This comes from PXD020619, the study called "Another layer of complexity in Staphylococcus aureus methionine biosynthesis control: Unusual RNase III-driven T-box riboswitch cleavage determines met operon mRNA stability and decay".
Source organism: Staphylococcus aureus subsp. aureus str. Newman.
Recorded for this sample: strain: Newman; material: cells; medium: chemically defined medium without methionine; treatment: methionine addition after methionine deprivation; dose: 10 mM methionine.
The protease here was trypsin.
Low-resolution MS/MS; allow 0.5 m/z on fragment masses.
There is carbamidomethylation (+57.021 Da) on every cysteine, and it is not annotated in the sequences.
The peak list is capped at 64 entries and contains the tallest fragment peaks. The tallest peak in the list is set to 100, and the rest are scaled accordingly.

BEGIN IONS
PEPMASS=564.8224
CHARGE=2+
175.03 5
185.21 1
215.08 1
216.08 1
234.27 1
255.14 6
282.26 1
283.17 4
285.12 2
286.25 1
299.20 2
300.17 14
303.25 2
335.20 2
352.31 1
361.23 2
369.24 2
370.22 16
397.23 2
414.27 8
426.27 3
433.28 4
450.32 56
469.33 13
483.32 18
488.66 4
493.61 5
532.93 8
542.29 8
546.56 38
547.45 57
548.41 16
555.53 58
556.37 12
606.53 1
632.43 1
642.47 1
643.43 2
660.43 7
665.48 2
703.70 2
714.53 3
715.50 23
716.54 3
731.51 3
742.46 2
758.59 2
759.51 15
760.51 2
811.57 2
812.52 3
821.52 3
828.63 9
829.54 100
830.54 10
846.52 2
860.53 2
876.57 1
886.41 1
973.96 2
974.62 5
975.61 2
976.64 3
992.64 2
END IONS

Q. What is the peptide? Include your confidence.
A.
* YK[Label:13C(6)15N(2)]NFVVSQK[Label:13C(6)15N(2)] 99%

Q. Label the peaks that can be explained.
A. {"y3": 370.22, "y4": 469.33, "y6": 715.50, "y7": 829.54, "y8++": 483.32, "b2": 300.17, "b3": 414.27, "b5": 660.43, "b6": 759.51, "b7": 846.52, "b8": 974.62, "y7-NH3": 812.52, "b3-NH3": 397.23, "b6-NH3": 742.46, "b7-H2O": 828.63, "a6": 731.51, "precursor-H2O++": 555.53, "y6 13C": 716.54, "b6 13C": 760.51, "y7 13C": 830.54, "b8 13C": 975.61}

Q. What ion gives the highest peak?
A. Ion y7 is the peak at m/z 829.54: the last 7 residues (NFVVSQK), charge 1+.

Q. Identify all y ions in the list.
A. y3, y4, y6, y7 and y8.

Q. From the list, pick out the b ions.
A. b2, b3, b5, b6, b7 and b8.